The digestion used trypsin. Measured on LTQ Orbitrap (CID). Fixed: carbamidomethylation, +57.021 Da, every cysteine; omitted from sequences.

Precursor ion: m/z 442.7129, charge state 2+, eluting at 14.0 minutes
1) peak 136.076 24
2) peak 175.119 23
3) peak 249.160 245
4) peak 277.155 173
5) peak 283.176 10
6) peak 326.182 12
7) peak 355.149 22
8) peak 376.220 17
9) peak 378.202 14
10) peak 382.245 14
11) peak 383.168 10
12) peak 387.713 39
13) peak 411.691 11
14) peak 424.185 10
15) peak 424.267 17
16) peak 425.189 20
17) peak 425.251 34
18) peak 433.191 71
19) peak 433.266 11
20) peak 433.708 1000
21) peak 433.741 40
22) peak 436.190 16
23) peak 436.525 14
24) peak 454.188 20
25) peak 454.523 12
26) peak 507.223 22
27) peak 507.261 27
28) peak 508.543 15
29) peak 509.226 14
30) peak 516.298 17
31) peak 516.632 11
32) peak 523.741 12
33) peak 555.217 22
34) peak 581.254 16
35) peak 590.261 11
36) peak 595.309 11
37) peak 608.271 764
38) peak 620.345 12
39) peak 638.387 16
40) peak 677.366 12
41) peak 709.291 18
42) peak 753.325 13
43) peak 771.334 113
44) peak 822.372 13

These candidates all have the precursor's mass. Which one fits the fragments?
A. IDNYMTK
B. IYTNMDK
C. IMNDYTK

Option B. The b and y ion matches total 1 for A, 5 for B and 1 for C.

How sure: strong
Peak identities: 136.076 [immonium Y] | 249.160 [a2] | 277.155 [b2] | 378.202 [b3] | 433.708 [prec-H2O(2+)] | 507.223 [y4] | 590.261 [y5-H2O] | 608.271 [y5] | 753.325 [y6-H2O] | 771.334 [y6]